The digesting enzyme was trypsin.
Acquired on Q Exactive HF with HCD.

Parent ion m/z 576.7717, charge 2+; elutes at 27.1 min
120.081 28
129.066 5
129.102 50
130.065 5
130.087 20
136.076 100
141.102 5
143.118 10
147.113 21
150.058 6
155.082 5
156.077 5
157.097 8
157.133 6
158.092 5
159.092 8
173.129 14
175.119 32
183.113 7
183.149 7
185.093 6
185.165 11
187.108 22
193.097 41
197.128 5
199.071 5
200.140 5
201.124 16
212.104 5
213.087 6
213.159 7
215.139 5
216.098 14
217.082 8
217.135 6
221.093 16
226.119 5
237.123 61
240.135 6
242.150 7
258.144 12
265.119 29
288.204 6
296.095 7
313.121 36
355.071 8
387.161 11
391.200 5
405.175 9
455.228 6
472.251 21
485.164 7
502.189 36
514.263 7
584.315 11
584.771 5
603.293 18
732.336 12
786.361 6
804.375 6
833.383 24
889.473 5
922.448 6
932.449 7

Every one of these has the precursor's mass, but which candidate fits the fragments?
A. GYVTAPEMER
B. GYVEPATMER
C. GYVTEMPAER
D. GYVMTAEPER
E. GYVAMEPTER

C
How many b and y ions does each candidate match? 5 for A, 4 for B, 7 for C, 4 for D and 5 for E.

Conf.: firm
Explained peaks: 136.076 -> imm(Y) | 158.092 -> y1-NH3 | 175.119 -> y1 | 193.097 -> a2 | 221.093 -> b2 | 455.228 -> y4-NH3 | 472.251 -> y4 | 603.293 -> y5 | 732.336 -> y6 | 833.383 -> y7 | 932.449 -> y8